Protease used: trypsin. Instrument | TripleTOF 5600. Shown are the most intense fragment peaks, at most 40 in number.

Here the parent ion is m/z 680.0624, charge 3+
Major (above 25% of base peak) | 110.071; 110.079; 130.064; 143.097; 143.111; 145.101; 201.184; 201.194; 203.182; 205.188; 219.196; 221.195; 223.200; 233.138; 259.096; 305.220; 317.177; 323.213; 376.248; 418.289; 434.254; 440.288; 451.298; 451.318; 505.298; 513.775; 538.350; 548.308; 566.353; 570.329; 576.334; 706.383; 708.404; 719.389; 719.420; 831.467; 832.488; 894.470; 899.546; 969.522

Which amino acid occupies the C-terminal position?
The residue is lysine (K).

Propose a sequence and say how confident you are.
1. [+304.2054]-AVEDIHGLFTLSK[+304.2054] (prob. 0.99)

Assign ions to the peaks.
immonium H at 110.07, b1 at 376.25, y1 at 451.32, b7(2+) at 513.78, y2 at 538.35, b8(2+) at 570.33, b4 at 719.39, b5 at 832.49, y5 at 899.55, b6 at 969.52

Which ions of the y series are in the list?
y1, y2 and y5.